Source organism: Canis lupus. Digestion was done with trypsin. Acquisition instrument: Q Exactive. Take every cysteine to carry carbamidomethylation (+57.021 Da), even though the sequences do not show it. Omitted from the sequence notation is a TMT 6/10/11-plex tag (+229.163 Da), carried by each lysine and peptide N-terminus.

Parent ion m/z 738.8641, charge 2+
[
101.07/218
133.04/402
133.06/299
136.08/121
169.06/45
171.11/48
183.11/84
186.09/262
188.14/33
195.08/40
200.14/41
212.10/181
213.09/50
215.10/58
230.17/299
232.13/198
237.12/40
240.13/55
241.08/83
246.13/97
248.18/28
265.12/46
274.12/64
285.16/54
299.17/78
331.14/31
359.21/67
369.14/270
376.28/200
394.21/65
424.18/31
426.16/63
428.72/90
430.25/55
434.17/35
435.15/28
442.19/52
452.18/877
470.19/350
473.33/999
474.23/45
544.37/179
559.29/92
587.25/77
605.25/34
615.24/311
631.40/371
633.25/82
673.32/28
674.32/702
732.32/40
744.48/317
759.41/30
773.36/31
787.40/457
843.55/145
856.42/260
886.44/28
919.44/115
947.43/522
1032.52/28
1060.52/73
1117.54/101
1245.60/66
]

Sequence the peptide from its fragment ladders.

The precursor at m/z 738.8641, charge 2+, has a neutral mass of 1475.714 Da.

b series, read from the N-terminus, beginning at a proton (1.007):
b1 359.21: +358.20 = E with the terminal +229.16
b2 430.25: +71.04 = A
b3 559.29: +129.04 = E
b4 674.32: +115.03 = D
b5 787.40: +113.08 = L/I
b6 947.43: +160.03 = C(+57.02)
b7 1060.52: +113.09 = L/I
b8 1117.54: +57.02 = G
b9 1245.60: +128.06 = Q
The whole peptide (MH+ - H2O) lies 213.11 above the last b ion, matching a gap (could be G + R, or N + V, in either order)

These singly charged ions give only part of the sequence: EAEDLCLGQ<gap 213.11>. L stands for leucine or isoleucine, which have the same mass.

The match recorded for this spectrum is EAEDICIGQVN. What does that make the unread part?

213.11: VN, 213.111 by calculation
The peptide's calculated mass is 1475.713 Da.

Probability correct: 99%
Explained peaks: 101.07: Q immonium, 133.04: C(cam) immonium, 133.06: y1, 215.10: y2-17, 230.17: whole tag, 232.13: y2, 285.16: internal GQV, 299.17: internal IGQ, 331.14: internal CIG, 359.21: b1, 430.25: b2, 559.29: b3, 674.32: b4, 759.41: a5, 787.40: b5, 919.44: a6, 947.43: b6, 1032.52: a7, 1060.52: b7, 1117.54: b8, 1245.60: b9